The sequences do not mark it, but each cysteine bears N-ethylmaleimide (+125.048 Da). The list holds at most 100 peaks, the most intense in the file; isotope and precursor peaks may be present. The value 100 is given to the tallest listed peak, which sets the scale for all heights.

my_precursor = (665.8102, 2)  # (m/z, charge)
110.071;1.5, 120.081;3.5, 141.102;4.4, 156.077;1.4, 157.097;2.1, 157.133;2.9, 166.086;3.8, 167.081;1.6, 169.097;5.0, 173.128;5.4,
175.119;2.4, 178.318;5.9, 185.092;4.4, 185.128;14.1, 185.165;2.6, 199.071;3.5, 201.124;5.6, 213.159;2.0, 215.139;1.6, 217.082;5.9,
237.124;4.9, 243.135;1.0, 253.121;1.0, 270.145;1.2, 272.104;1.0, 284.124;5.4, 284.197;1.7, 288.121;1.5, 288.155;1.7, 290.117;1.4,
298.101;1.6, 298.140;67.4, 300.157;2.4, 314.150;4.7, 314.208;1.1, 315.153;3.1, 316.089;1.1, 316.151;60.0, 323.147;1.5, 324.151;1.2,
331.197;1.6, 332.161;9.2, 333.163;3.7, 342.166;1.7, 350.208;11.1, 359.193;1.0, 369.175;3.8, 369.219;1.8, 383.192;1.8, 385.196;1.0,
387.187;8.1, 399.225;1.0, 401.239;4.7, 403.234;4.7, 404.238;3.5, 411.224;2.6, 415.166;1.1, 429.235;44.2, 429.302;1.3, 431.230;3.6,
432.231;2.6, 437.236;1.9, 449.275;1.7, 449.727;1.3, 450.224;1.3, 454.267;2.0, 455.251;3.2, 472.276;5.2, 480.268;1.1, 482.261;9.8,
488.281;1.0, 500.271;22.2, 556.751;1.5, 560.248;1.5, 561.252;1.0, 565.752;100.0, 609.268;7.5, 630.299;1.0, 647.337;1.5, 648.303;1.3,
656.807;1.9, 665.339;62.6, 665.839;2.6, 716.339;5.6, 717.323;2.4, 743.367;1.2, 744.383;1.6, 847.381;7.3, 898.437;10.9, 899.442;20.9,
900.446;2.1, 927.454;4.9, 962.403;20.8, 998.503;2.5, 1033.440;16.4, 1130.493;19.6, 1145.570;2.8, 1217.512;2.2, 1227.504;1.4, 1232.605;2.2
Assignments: 565.75 y9^2; 962.40 y7; 1130.49 y9; 1033.44 y8; 609.27 y10^2; 847.38 y6; 716.34 y5; 201.12 b2; 284.12 int(PAD); 173.13 a2; 175.12 y1; 1217.51 y10; 656.81 precursor-H2O^2; 369.22 b4; 556.75 y9-H2O^2; 415.17 int(PADM); 488.28 y4
Top candidate: LSPADMCELAR (prob. 99%)
Modifications: only the fixed ones
Theoretical neutral mass: 1329.6057 Da
Precursor error: +0.1 ppm
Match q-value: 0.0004
Residues the ladder does not order: E8-A10

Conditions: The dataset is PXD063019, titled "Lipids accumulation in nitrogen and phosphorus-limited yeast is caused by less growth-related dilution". Organisms in this study: Yarrowia lipolytica and Rhodotorula toruloides. Experimental condition: strain: IFO0880; material: cells; method: label-free data-dependent acquisition, Orbitrap Fusion Lumos. Cleaved with trypsin. Fragmentation type: HCD.